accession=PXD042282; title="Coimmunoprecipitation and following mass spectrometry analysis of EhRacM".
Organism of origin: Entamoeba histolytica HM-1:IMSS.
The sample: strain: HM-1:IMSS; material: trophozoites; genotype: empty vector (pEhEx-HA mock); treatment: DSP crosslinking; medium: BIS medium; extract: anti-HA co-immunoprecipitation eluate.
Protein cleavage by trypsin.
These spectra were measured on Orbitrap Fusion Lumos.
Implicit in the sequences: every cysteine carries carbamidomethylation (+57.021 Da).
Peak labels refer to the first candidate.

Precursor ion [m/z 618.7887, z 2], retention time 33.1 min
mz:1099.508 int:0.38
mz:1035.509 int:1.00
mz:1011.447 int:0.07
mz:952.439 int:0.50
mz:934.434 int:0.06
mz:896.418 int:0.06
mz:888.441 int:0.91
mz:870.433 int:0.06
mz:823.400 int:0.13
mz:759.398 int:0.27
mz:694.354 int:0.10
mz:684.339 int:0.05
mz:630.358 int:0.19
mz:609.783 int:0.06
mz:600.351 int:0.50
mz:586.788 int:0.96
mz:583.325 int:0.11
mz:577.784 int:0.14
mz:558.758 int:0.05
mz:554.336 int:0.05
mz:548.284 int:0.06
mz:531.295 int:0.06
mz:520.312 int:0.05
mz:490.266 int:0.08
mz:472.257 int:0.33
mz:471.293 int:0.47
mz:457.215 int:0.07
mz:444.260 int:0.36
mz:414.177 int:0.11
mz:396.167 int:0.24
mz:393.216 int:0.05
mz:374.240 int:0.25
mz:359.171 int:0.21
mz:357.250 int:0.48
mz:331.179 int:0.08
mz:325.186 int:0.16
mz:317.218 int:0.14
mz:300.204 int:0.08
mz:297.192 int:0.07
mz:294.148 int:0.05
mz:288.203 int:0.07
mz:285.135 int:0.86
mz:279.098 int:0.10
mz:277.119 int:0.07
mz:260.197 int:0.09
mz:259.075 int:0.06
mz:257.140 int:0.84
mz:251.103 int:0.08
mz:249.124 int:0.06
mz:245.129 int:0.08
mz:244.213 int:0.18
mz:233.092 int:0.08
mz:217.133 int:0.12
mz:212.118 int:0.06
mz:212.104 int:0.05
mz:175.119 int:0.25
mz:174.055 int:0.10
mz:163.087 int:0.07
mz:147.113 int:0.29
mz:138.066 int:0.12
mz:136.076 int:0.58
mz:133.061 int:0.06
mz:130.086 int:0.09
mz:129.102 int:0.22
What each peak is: 175.119 y1 +R; 694.354 y6; 823.400 y7 +E; 952.439 y8 +E; 1099.508 y9 +F; 285.135 b2 +HF; 414.177 b3 +E; 630.358 y6-CH4SO; 759.398 y7-CH4SO; 888.441 y8-CH4SO; 934.434 y8-H2O; 1035.509 y9-CH4SO; 396.167 b3-H2O; 257.140 a2; 586.788 precursor-CH4SO²⁺; 609.783 precursor-H2O²⁺
Candidates, best first:
  HFEESM[Oxidation]ITAR	99%
Calculated mass: 1235.5605 Da; Precursor mass error: +1.9 ppm; Source protein: Cell division cycle protein 48, putative (EHI_045120, C4LTC5); Location: 715-724; Organism: Entamoeba histolytica; Order not fixed by the main ion series: S5-A9